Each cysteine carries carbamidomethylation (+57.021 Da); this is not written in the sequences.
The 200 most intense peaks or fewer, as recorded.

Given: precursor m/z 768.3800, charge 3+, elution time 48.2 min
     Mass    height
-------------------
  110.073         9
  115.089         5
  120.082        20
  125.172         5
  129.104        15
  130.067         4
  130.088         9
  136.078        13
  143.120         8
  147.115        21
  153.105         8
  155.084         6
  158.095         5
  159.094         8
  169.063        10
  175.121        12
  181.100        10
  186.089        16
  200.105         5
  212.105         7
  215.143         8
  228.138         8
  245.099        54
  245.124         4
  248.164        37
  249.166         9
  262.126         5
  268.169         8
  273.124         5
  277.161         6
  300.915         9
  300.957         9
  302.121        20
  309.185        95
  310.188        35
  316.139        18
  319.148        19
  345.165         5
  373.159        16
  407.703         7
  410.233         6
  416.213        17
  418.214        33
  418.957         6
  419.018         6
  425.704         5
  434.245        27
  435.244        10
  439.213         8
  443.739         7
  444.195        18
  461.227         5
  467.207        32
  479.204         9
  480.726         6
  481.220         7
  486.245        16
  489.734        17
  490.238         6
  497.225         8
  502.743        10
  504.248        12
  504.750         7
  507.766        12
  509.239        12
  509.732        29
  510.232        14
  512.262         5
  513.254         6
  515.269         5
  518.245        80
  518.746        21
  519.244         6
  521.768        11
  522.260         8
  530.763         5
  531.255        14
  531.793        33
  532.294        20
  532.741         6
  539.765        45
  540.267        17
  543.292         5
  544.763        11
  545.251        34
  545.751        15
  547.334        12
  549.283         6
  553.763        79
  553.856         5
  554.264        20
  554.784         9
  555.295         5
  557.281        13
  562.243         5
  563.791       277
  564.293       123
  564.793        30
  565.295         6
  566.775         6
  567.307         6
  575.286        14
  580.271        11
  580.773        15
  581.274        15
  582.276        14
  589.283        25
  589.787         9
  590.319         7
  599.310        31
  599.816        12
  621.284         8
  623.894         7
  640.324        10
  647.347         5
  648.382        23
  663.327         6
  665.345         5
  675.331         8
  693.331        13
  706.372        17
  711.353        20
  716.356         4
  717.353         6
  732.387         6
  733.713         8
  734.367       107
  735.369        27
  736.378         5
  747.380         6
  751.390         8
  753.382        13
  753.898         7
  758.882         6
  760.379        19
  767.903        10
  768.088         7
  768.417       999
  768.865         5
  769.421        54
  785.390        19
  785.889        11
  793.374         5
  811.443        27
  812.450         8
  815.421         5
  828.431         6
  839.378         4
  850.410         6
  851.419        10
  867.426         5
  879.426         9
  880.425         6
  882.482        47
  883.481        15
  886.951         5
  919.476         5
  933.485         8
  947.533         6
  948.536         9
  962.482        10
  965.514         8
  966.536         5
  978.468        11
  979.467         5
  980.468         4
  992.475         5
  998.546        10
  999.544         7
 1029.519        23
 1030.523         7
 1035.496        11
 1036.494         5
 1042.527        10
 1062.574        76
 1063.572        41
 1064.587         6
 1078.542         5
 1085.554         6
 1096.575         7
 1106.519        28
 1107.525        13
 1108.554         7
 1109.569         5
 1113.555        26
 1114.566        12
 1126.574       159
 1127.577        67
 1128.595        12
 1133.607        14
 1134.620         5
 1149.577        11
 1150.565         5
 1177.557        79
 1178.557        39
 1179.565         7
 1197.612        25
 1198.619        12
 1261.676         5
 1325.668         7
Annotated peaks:
H immonium: 110.07
y(1)-H2O: 129.10
y(1)-NH3: 130.09
Y immonium: 136.08
y(1): 147.12
PG internal: 155.08
a(2): 158.10
W immonium: 159.09
b(2)-NH3: 169.06
b(2): 186.09
GAA internal: 200.11
TL internal: 215.14
PM[+15.9949] internal: 245.10
a(3): 245.12
y(2): 248.16
y(2) 13C: 249.17
PGL internal: 268.17
b(3): 273.12
PM[+15.9949]G internal: 302.12
APM[+15.9949] internal: 316.14
PM[+15.9949]GA internal: 373.16
b(9)-NH3(2+): 407.70
b(9)(2+): 416.21
y(3): 434.25
a(5): 439.21
PM[+15.9949]GAA internal: 444.20
b(5): 467.21
PM[+15.9949]AY internal: 479.20
b(10)-H2O(2+): 480.73
b(10)-NH3(2+): 481.22
b(10)(2+): 489.73
b(10)(2+) 13C: 490.24
b(11)-H2O(2+): 509.24
b(11)-NH3(2+): 509.73
b(11)-NH3(2+) 13C: 510.23
PGLPM[+15.9949] internal: 512.26
y(8)(2+): 515.27
b(11)(2+): 518.25
b(11)(2+) 13C: 518.75
b(11)(2+) 13C2: 519.24
y(9)-CH4SO(2+): 531.79
y(9)-CH4SO(2+) 13C: 532.29
b(12)-H2O(2+): 544.76
b(12)-NH3(2+): 545.25
b(12)-NH3(2+) 13C: 545.75
y(4): 547.33
b(12)(2+): 553.76
b(12)(2+) 13C: 554.26
y(9)-H2O(2+): 554.78
y(9)(2+): 563.79
YTLW internal: 564.29
YTLW internal 13C: 565.30
y(10)-CH4SO(2+): 567.31
b(13)-NH3(2+): 580.77
b(13)-NH3(2+) 13C: 581.27
b(13)(2+): 589.28
b(13)(2+) 13C: 589.79
y(10)(2+): 599.31
y(10)(2+) 13C: 599.82
b(7): 621.28
y(5): 648.38
a(8): 706.37
b(8)-H2O: 716.36
b(8): 734.37
b(8) 13C: 735.37
b(8) 13C2: 736.38
y(14)-CH4SO(2+): 753.38
y(14)(2+): 785.39
y(14)(2+) 13C: 785.89
y(6): 811.44
y(6) 13C: 812.45
y(7): 882.48
y(7) 13C: 883.48
y(8): 1029.52
y(8) 13C: 1030.52
b(12)-CH4SO: 1042.53
y(9)-CH4SO: 1062.57
y(9)-CH4SO 13C: 1063.57
b(12): 1106.52
b(12) 13C: 1107.53
y(9)-H2O: 1108.55
b(13)-CH4SO: 1113.56
b(13)-CH4SO 13C: 1114.57
y(9): 1126.57
y(9) 13C: 1127.58
y(10)-CH4SO: 1133.61
y(10)-CH4SO 13C: 1134.62
b(13): 1177.56
b(13) 13C: 1178.56
b(13) 13C2: 1179.57
y(10): 1197.61
y(10) 13C: 1198.62
y(12)-CH4SO: 1261.68
y(12): 1325.67
Possible identities:
1. ANSGHPGLPM[+15.9949]GAAPM[+15.9949]AYTLWTK - 0.99
Modified residues: oxidation on M10 and oxidation on M15; Elemental formula: C102H155N27O30S2; Error: +13.3 ppm; Cleavages seen: 18 of 21; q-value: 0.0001

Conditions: Experimental condition: material: bacterial cells; medium: meat simulation medium; time: exponential growth phase. Digestion enzyme: trypsin. Setup: Q Exactive HF-X, HCD.